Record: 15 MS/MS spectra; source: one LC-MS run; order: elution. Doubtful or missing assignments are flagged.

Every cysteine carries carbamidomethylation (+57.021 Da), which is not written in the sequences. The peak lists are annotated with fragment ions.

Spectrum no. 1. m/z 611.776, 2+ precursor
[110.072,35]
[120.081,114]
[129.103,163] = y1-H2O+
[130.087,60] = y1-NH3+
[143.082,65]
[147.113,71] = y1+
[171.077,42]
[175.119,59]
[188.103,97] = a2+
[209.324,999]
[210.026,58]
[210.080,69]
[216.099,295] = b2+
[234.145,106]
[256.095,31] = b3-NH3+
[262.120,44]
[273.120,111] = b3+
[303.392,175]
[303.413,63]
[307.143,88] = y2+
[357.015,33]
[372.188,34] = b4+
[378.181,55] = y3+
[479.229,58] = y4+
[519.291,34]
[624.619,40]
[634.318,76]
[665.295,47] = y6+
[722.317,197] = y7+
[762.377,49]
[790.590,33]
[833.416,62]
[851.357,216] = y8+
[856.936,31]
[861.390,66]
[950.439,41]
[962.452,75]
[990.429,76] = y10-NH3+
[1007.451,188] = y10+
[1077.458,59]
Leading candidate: NTGVEGGETACK
Conf.: near certain, 99%
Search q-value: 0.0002; Neutral mass: 1221.537 Da

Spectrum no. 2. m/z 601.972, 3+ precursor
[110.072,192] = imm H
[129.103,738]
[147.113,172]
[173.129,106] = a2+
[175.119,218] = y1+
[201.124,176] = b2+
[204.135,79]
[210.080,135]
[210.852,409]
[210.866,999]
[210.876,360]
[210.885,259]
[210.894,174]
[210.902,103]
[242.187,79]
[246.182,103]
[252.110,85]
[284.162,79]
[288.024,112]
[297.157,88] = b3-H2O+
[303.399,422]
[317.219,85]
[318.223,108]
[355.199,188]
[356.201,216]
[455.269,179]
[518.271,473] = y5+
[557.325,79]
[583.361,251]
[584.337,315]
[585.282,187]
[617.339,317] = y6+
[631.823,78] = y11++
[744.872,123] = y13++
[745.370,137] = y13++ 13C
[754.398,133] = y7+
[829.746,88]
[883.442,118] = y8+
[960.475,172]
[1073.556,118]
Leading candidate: LSNPEHNKEHVGSAQR with an M+1 precursor
Conf.: near certain, 99%
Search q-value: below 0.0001; Neutral mass: 1802.894 Da (M+1 peak)

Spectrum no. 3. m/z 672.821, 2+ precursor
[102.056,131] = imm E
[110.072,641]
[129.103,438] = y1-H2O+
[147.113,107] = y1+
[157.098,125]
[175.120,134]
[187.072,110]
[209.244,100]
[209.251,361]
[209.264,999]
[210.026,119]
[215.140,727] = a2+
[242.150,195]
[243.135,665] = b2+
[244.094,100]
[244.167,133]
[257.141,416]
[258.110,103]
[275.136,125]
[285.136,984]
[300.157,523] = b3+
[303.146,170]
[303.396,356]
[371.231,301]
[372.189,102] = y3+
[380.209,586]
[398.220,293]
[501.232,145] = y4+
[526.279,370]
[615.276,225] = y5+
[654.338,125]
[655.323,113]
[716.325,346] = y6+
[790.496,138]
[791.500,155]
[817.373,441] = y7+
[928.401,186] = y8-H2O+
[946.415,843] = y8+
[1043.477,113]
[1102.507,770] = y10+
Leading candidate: LEGVETTNED[Dehydrated]QK
Conf.: very likely, 85%
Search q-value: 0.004; Neutral mass: 1343.627 Da

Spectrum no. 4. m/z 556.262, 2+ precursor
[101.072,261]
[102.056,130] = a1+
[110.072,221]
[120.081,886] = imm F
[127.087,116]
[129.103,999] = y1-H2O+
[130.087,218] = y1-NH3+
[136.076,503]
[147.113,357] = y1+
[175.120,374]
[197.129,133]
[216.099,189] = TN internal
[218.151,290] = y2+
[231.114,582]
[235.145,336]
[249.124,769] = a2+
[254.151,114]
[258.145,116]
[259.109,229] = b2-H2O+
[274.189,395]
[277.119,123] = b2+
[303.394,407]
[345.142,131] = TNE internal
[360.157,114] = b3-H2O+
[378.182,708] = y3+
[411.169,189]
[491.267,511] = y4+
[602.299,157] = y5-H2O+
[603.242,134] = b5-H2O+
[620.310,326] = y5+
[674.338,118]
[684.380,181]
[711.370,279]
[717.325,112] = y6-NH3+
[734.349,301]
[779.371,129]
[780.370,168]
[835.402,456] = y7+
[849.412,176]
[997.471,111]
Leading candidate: EFTNEICAK
Conf.: near certain, 99%
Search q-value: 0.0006; Neutral mass: 1110.509 Da

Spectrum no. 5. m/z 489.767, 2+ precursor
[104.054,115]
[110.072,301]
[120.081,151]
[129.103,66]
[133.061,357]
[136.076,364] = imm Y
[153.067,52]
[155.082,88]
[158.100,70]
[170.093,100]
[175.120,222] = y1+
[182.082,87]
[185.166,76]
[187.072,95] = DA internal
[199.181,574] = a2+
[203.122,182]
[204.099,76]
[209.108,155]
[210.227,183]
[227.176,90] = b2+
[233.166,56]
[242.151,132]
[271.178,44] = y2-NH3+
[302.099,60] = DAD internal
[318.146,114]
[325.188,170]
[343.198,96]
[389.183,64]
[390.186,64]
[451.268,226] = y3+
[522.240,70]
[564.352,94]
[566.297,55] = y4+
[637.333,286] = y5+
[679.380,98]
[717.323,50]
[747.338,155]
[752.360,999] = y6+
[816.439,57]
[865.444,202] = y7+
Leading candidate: IIDADYIR
Conf.: near certain, 99%
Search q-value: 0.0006; Neutral mass: 977.519 Da

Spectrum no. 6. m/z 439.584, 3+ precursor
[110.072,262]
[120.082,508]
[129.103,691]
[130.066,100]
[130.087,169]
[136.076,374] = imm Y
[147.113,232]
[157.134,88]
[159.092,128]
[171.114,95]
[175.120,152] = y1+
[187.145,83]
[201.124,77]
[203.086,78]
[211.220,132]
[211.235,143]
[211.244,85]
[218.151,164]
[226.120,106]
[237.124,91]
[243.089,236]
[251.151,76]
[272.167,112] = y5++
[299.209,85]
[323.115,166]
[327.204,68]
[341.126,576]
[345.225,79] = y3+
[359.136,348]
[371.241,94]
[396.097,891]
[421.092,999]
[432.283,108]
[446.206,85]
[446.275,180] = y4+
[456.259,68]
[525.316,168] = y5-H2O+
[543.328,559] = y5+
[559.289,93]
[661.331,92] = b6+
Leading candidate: SKPQGYLPTLGR
Conf.: very likely, 90%
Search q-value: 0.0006; Neutral mass: 1315.730 Da

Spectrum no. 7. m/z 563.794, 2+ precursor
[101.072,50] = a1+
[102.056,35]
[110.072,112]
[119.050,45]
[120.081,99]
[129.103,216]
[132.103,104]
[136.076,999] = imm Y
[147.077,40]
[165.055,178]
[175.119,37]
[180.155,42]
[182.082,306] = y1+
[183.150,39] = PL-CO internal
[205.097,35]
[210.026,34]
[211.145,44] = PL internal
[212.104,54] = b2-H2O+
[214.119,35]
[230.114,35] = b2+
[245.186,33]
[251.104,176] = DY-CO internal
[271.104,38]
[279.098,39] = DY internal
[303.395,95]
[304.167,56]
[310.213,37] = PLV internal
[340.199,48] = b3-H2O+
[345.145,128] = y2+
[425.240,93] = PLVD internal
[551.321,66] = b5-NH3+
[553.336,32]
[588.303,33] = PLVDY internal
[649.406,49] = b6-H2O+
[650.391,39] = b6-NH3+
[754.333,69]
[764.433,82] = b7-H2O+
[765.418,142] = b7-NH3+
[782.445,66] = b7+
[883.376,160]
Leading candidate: QTKPLVDYY
Conf.: likely, 75%
Neutral mass: 1125.573 Da

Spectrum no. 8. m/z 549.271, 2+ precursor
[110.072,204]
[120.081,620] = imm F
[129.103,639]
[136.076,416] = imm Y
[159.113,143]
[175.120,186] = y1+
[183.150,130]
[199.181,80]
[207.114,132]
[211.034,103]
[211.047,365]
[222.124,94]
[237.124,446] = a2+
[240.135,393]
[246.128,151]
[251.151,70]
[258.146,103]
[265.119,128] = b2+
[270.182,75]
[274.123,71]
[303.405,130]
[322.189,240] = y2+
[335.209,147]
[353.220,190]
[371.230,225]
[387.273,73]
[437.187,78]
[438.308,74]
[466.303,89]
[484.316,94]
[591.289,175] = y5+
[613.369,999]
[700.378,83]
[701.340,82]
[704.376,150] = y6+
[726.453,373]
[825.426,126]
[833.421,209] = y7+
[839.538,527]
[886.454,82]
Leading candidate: TYELGPDFR
Conf.: near certain, 99%
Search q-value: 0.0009; Neutral mass: 1096.527 Da

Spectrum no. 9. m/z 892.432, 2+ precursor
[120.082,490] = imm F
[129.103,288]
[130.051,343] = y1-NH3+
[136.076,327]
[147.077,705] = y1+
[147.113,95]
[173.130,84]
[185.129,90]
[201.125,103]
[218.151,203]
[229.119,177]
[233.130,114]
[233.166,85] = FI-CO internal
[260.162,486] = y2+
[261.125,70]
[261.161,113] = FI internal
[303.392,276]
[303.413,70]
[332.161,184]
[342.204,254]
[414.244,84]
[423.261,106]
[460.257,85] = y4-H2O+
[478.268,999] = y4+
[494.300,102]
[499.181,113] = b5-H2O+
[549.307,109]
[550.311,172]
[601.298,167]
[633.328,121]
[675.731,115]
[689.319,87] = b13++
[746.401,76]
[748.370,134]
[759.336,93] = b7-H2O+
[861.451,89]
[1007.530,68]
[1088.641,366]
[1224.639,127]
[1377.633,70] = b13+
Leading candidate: EASNDFIKGETNAFIQ
Conf.: very likely, 90%
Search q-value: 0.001; Neutral mass: 1782.849 Da

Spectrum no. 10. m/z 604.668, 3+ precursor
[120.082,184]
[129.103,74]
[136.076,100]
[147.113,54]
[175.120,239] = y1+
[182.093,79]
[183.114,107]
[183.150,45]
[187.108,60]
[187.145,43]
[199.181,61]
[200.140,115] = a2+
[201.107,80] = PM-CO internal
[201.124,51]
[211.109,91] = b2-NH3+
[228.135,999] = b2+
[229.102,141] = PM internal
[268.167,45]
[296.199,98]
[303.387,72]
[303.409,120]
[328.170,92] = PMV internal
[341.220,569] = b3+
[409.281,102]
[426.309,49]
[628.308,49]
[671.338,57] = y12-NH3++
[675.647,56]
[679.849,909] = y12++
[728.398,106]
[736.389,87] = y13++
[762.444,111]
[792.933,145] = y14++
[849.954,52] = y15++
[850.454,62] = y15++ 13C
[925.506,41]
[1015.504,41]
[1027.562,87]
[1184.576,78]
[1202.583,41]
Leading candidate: INLIPMVVEQTGRGER
Conf.: very likely, 90%
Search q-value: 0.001; Neutral mass: 1810.982 Da

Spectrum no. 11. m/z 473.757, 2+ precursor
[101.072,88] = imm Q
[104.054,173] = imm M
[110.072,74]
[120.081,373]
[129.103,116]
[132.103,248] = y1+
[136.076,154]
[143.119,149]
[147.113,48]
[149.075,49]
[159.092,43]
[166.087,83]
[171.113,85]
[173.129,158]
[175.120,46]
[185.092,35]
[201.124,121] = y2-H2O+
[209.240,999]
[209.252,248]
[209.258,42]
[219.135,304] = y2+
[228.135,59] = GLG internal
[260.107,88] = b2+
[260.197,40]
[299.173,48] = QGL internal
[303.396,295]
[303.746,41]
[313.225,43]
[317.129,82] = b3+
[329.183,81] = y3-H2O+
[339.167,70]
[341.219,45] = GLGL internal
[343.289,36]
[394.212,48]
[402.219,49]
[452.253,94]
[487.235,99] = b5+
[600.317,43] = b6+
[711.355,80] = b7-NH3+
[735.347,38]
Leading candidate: MQGLGLQSL
Conf.: near certain, 99%
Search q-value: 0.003; Neutral mass: 945.499 Da

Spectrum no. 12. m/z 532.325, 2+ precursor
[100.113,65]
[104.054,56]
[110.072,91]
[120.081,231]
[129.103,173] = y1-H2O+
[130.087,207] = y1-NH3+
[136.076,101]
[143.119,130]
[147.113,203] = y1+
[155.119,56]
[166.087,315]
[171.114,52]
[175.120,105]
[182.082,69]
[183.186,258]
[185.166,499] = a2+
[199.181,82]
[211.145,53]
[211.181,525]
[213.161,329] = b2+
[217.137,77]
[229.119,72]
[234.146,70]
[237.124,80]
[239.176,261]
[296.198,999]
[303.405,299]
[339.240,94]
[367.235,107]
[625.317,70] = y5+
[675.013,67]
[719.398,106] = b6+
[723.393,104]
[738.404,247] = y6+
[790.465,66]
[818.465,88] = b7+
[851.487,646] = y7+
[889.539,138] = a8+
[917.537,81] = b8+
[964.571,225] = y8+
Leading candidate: VLLLEEVVK, carrying a sodium ion in place of a proton (+21.982 Da) at an undetermined site
Conf.: very likely, 90%
Neutral mass: 1062.635 Da

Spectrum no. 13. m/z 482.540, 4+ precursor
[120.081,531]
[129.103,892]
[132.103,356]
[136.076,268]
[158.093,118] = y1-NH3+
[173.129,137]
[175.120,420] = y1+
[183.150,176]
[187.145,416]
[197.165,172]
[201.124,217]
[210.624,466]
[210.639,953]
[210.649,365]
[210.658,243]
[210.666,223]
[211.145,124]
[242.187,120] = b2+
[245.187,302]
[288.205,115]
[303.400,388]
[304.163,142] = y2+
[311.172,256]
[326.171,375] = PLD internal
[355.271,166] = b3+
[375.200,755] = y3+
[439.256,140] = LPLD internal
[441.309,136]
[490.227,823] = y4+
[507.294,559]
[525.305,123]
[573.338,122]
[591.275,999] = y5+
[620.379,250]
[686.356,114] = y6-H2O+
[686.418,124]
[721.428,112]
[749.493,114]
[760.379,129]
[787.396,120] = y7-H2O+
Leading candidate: KIIKLPLDLSTLTDAER with an M+1 precursor
Conf.: very likely, 90%
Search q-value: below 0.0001; Neutral mass: 1926.131 Da (M+1 peak)

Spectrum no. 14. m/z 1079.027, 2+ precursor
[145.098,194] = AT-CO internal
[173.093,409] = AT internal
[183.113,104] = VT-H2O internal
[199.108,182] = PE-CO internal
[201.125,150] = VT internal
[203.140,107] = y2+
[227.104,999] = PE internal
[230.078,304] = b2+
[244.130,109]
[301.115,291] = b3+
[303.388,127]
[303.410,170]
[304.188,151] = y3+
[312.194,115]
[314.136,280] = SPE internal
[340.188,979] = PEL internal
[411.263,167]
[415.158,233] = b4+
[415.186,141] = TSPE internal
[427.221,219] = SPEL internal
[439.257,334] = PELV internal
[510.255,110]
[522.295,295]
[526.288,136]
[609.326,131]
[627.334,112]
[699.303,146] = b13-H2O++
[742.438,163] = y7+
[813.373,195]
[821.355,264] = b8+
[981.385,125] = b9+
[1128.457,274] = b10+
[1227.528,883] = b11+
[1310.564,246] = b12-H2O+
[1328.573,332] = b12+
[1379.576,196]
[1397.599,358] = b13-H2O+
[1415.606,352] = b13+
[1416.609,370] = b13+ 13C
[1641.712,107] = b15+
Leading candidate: NDANPATHCFVTSPELVTAL
Conf.: near certain, 99%
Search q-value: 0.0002; Neutral mass: 2156.039 Da

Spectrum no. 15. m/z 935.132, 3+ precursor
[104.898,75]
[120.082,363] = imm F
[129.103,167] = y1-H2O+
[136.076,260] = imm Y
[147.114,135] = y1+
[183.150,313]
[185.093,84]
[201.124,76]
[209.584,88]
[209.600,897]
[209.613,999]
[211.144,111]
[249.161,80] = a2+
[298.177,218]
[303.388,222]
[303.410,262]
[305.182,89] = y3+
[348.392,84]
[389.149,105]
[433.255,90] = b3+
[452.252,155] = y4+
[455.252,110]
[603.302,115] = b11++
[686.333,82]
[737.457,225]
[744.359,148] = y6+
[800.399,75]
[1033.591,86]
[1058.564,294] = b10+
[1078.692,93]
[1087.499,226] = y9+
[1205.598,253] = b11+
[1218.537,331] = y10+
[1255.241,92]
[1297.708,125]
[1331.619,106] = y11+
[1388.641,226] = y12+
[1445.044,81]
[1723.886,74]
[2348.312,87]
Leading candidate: YIRPGGVSLDM[Oxidation]PLGLMDDIYEFASK
Conf.: very likely, 90%
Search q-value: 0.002; Neutral mass: 2802.374 Da

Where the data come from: Sample: Drosophila melanogaster. The study maps mitochondrial protein methylation in Drosophila larvae using stable isotope labelling of amino acids in flies (methyl-SILAF) on holidic food. These runs appear to test whether folate species contribute methyl groups to proteins: larvae were fed heavy-labelled serine and total lysates were compared with a background run. enzyme=trypsin. The peptide ions were fragmented by HCD.